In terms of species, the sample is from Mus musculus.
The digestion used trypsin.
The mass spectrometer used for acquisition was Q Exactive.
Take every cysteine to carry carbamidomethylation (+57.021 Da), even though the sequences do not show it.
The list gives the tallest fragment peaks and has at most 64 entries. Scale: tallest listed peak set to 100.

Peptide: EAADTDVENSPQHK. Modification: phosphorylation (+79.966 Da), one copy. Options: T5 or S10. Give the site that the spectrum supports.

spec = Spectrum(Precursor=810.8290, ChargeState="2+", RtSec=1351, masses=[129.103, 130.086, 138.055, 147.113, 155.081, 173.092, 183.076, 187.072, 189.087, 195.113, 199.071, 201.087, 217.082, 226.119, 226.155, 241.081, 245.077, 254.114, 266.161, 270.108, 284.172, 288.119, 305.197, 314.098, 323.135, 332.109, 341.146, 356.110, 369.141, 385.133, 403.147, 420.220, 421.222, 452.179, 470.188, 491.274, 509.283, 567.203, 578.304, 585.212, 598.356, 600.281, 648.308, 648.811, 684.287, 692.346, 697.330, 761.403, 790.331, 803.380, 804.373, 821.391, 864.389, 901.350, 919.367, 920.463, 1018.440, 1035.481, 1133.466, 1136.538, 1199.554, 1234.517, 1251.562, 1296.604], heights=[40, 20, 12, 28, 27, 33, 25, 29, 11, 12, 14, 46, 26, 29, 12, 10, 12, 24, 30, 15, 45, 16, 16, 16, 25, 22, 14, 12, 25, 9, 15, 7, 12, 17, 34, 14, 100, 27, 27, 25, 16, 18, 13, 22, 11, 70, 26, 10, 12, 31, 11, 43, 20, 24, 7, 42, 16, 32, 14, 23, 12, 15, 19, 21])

Fits S10, not T5: y6 at 790.331, y8 at 1018.440 and y9 at 1133.466. The modification lies on S10, hence EAADTDVENS[Phospho]PQHK.

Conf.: 99%
Identified fragments:
  509.283 y4
  692.346 y6-H3PO4
  201.087 b2
  284.172 y2
  821.391 y7-H3PO4
  920.463 y8-H3PO4
  129.103 y1-H2O
  470.188 b5-H2O
  173.092 a2
  1035.481 y9-H3PO4
  266.161 y2-H2O
  187.072 internal AD
  226.119 internal PQ
  147.113 y1
  578.304 y5-H3PO4
  217.082 internal DT
  369.141 b4-H2O
  585.212 b6-H2O
  183.076 b2-H2O
  254.114 b3-H2O
  901.350 y7-H2O
  1136.538 y10-H3PO4
  332.109 internal DTD
  130.086 y1-NH3
  1251.562 y11-H3PO4
  1018.440 y8
  314.098 internal DTD-H2O
  288.119 internal ADT
  270.108 internal ADT-H2O
  1234.517 y10
  403.147 internal ADTD
  199.071 internal DT-H2O
  1133.466 y9
  491.274 y4-H2O
  790.331 y6
  684.287 b7-H2O
  189.087 internal DT-CO
  919.367 y7